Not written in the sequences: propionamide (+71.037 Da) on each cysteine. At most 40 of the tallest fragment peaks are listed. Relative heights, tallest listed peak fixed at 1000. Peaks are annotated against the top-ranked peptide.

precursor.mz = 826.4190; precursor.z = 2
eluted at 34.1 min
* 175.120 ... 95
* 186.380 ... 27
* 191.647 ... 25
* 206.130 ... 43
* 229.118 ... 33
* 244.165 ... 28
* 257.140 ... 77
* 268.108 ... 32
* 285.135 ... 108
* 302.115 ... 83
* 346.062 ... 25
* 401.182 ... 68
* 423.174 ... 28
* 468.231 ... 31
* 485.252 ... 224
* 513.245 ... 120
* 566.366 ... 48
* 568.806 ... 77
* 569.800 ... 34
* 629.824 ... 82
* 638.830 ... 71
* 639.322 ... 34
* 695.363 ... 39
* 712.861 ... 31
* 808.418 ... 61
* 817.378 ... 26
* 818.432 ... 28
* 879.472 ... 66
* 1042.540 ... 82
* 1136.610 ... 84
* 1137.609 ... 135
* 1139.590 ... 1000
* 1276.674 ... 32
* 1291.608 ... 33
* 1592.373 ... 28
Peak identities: y1+ 175.120, b2+ 229.118, FH-CO internal 257.140, FH internal 285.135, a4+ 485.252, b4+ 513.245, y10-H2O++ 629.824, y10++ 638.830, y5+ 695.363, y7+ 879.472, y8+ 1042.540, y9+ 1139.590
First choice: LDFHPYAIFLMER
Posterior probability: 99%
Not ruled out: none in contention
Calculated monoisotopic mass: 1650.8228 Da; Matched intensity: 66%; Cleavages seen: 7 of 12; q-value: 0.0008; Protein match: Prostacyclin synthase (Ptgis, O35074); Protein positions: 95-107; Protein's organism: Mus musculus; Observed mass: 1650.823 Da; Residues the ladder does not order: L1-D2, A7-I8, F9-E12

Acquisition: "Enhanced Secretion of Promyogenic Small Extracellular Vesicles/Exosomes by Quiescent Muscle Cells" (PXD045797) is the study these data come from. Species: Mus musculus. Conditions of this sample: strain: C2C12A2 myoblast subclone; material: small extracellular vesicles (exosomes) from culture supernatant; extract: ultracentrifugation exosome pellet, SDS-PAGE in-gel trypsin digest. The protein sample was treated with trypsin for digestion. Acquisition details: instrument Orbitrap Exploris 240, fragmentation HCD.